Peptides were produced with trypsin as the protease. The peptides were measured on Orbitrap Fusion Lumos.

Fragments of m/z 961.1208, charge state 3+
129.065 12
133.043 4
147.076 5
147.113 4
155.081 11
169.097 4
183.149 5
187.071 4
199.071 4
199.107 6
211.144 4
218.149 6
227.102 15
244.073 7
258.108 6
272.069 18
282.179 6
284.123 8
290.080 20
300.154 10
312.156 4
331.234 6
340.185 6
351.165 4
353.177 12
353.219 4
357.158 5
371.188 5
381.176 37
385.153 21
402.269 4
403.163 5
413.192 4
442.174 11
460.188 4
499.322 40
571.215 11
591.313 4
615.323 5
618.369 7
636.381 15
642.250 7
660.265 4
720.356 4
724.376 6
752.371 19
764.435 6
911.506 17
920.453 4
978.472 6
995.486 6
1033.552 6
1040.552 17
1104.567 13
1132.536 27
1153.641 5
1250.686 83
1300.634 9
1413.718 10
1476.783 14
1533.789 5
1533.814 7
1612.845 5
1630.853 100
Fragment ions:
- Imm-C(cam), 133.043
- y1, 147.113
- int(PG), 155.081
- int(PA), 169.097
- int(LP-CO), 183.149
- int(GE), 187.071
- int(PE-CO), 199.107
- int(LP), 211.144
- y2, 218.149
- int(PE), 227.102
- int(GEA), 258.108
- b2-H2O, 272.069
- int(PAL), 282.179
- int(GPE), 284.123
- b2, 290.080
- int(LGE), 300.154
- y3, 331.234
- int(EPL), 340.185
- int(PALA), 353.219
- int(PGPE), 381.176
- b3-H2O, 385.153
- y4, 402.269
- b3, 403.163
- int(FQH), 413.192
- b4-H2O, 442.174
- b4, 460.188
- y5, 499.322
- b5-H2O, 571.215
- int(PGPEPL), 591.313
- y6, 636.381
- b6-H2O, 642.250
- b6, 660.265
- int(PLEFQH), 752.371
- y7, 764.435
- y8, 911.506
- y9, 1040.552
- y10, 1153.641
- y11, 1250.686
- y13, 1476.783
- y14, 1533.814
- y15-H2O, 1612.845
- y15, 1630.853
Rank 1: EC[Carbamidomethyl]LGEAC[Carbamidomethyl]SSSGLPGPEPLEFQHPALAK
Conf.: secure, 99%
Formula: C124H193N33O42S2
Precursor mass error: -0.6 ppm
Share of listed intensity explained: 78%
Bond coverage: 18 of 26
Precursor neutral mass: 2880.341 Da
Order not shown by the fragments: E1-C2, E5-A6, C7-L12, P15-E16